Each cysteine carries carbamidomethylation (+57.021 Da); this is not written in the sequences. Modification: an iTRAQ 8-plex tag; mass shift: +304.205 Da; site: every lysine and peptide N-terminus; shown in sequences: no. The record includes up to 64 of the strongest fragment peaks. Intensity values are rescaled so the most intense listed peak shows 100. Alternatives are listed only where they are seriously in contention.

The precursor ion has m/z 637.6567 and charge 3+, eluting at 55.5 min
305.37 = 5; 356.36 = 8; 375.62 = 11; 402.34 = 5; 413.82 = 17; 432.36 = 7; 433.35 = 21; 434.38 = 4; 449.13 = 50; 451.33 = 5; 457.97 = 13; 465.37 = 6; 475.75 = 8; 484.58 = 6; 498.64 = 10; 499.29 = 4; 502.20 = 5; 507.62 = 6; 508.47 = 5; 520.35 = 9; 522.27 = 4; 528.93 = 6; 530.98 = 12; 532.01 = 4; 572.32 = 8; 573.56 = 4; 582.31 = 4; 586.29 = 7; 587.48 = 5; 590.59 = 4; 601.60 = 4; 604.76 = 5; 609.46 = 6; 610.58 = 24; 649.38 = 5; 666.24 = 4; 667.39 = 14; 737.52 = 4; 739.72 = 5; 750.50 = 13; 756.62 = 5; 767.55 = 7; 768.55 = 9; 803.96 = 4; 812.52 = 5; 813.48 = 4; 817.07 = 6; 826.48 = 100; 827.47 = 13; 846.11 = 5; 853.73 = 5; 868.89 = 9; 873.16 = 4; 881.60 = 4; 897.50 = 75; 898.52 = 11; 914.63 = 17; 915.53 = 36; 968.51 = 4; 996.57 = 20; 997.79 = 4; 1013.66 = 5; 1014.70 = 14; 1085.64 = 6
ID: QSFTM[Oxidation]VADTPE[Dehydrated]NLR
Posterior probability: 50%
Other contenders: QSFTM[Oxidation]VADT[Dehydrated]PENLR - 25%; QSFTM[Oxidation]VAD[Dehydrated]TPENLR - 5%
The peaks do not settle the modification site.
Matched peaks for the leading candidate: [(402.34, "y3"), (610.58, "y5"), (356.36, "y6(2+)"), (826.48, "y7"), (413.82, "y7(2+)"), (897.50, "y8"), (449.13, "y8(2+)"), (996.57, "y9"), (498.64, "y9(2+)"), (572.32, "y10(2+)"), (433.35, "b1"), (520.35, "b2"), (667.39, "b3"), (768.55, "b4"), (915.53, "b5"), (1014.70, "b6"), (1085.64, "b7"), (812.52, "b12(2+)"), (868.89, "b13(2+)"), (750.50, "b4-H2O"), (434.38, "b1+i"), (827.47, "y7+i")]

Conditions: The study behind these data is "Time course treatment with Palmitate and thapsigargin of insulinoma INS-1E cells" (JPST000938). The origin of the sample is Rattus rattus. Sample conditions: material: INS-1E insulinoma cells; strain: INS-1E. Proteins were proteolysed with trypsin. Spectra were acquired by CID fragmentation; the instrument was LTQ Orbitrap Velos. Fragment m/z values are accurate only to about 0.5.